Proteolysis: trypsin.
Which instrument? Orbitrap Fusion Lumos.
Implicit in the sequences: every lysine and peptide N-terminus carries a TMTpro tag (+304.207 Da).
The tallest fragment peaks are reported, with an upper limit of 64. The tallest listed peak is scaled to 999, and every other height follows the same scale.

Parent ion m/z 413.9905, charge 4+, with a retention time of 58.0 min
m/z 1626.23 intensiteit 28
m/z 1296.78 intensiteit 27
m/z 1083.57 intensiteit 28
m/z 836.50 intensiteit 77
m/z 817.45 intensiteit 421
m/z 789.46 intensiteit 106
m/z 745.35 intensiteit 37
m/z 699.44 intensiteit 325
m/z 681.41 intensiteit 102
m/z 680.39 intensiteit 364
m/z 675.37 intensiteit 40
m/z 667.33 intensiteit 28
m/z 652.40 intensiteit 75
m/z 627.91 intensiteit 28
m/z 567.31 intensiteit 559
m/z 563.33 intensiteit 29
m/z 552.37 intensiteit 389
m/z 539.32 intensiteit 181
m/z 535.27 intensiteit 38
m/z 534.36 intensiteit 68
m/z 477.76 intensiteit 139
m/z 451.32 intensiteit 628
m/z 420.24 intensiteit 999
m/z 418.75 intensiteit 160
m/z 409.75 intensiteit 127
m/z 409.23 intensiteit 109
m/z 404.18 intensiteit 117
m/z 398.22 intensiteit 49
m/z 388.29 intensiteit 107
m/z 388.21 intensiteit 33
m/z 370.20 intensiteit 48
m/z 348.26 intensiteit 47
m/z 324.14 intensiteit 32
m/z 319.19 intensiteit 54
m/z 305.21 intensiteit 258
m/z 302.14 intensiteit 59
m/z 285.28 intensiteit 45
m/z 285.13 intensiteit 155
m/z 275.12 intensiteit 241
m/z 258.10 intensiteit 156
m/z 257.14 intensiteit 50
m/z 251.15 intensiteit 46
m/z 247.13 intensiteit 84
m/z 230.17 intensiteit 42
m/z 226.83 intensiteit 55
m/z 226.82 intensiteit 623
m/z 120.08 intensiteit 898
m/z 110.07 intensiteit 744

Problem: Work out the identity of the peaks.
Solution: y1 +K (451.32); y2 +T (552.37); y3 +F (699.44); y4 +H (836.50); y4++ (418.75); b1 +D (420.24); b2 +F (567.31); b3 +I (680.39); b4 +H (817.45); b4++ (409.23); b5++ +H (477.76); y2-H2O (534.36); y4-H2O++ (409.75); b6-H2O (1083.57); a2 (539.32); a3 (652.40); a4 (789.46); internal HH-CO (247.13); internal IH (251.15); internal HF-CO (257.14); internal HH (275.12); internal HF (285.13); internal IHH (388.21); internal FIH (398.22); internal FIHH (535.27); imm(H) (110.07); imm(F) (120.08); whole tag (305.21)

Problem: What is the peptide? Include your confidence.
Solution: DFIHHFTK (very high, 99%)

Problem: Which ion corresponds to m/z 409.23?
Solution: Peak m/z 409.23 -> b4++: the first 4 residues (DFIH), charge 2+.

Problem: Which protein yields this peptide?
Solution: Succinate-semialdehyde dehydrogenase (NADP+) (gabD, Q6MLS9), residues 279 to 286.

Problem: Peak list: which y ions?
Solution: y1, y2, y3 and y4.

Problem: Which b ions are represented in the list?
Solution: b1, b2, b3, b4 and b5.